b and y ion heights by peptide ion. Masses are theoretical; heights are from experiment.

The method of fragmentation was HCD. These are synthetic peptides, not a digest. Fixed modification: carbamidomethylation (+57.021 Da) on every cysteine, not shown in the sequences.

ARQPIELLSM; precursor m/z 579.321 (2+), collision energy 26
150.058  0.220 y1
228.146  0.020 b2
237.090  0.790 y2
348.195  0.070 b6 2+
350.174  0.080 y3
356.204  0.060 b3
404.737  0.370 b7 2+
461.279  0.260 b8 2+
463.258  0.020 y4
504.795  0.270 b9 2+
566.341  0.100 b5
695.383  0.260 b6
808.468  0.660 b7
921.552  1.000 b8
1008.584  0.200 b9

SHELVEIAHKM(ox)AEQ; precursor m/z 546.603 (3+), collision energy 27
147.076  0.653 y1
225.098  1.000 b2
276.119  0.042 y2
347.156  0.011 y3
348.172  0.074 b6 2+
354.141  0.316 b3
380.176  0.147 y6 2+
404.714  0.042 b7 2+
415.695  0.074 y7 2+
440.232  0.042 b8 2+
467.225  0.179 b4
472.237  0.105 y8 2+
508.762  0.063 b9 2+
536.758  0.063 y9 2+
566.293  0.147 b5
572.809  0.053 b10 2+
586.292  0.116 y10 2+
622.286  0.126 y5
642.834  0.232 y11 2+
646.327  0.053 b11 2+
681.845  0.074 b12 2+
695.336  0.358 b6
707.356  0.716 y12 2+
746.367  0.432 b13 2+
759.345  0.179 y6
808.420  0.116 b7
830.383  0.116 y7
879.457  0.095 b8
943.467  0.032 y8
1016.516  0.011 b9
1072.509  0.021 y9
1144.611  0.011 b10

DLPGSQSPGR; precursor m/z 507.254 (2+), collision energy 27
229.118  0.030 b2
329.193  0.020 y3
393.199  1.000 y8 2+
416.225  0.030 y4
544.284  0.020 y5
631.316  0.020 y6
688.337  0.060 y7
785.390  0.140 y8

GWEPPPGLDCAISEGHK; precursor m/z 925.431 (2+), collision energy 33
147.113  0.020 y1
244.108  0.270 b2
284.172  0.030 y2
341.193  0.060 y3
373.151  0.030 b3
470.203  0.020 b4
557.268  0.090 y5
567.256  0.020 b5
642.306  0.250 y12 2+
670.352  0.030 y6
690.832  0.890 y13 2+
739.359  1.000 y14 2+
741.389  0.020 y7
901.420  0.100 y8
1016.447  0.060 y9
1129.531  0.020 y10
1186.552  0.060 y11
1283.605  0.260 y12
1380.658  0.160 y13
1477.710  0.100 y14

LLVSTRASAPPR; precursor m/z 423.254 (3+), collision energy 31
175.119  0.040 y1
227.175  0.070 b2
369.224  0.030 y3
428.243  0.020 y8 2+
471.759  0.260 y9 2+
521.294  1.000 y10 2+
527.294  0.020 y5
577.836  0.290 y11 2+
598.331  0.030 y6

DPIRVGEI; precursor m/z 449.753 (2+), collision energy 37
132.102  0.570 y1
213.087  0.200 b2
241.640  0.020 b4 2+
261.145  0.010 y2
318.166  0.020 y3
319.685  0.020 b6 2+
326.171  0.040 b3
392.240  0.100 y7 2+
417.234  0.020 y4
482.272  0.200 b4
573.336  0.930 y5
581.341  0.020 b5
638.362  0.120 b6
686.420  1.000 y6
767.405  0.140 b7
783.472  0.130 y7

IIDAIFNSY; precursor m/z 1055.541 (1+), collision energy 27
227.175  0.070 b2
269.113  0.040 y2
342.202  0.190 b3
383.156  0.040 y3
413.239  1.000 b4
526.324  0.270 b5
530.225  0.080 y4
643.309  0.030 y5
673.392  0.090 b6
787.435  0.040 b7
874.467  0.060 b8

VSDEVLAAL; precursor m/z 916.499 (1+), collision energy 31
132.102  0.010 y1
187.108  0.040 b2
203.139  0.100 y2
274.176  0.020 y3
302.135  0.120 b3
387.260  0.040 y4
431.177  1.000 b4
530.246  0.300 b5
643.330  0.110 b6
714.367  0.120 b7
785.404  0.040 b8

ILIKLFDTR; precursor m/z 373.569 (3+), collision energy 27
175.119  0.030 y1
227.175  0.160 b2
276.167  1.000 y2
390.224  0.560 y6 2+
391.194  0.080 y3
446.766  0.230 y7 2+
468.354  0.070 b4
503.308  0.220 y8 2+
538.262  0.370 y4
651.346  0.980 y5
779.441  0.460 y6
892.525  0.020 y7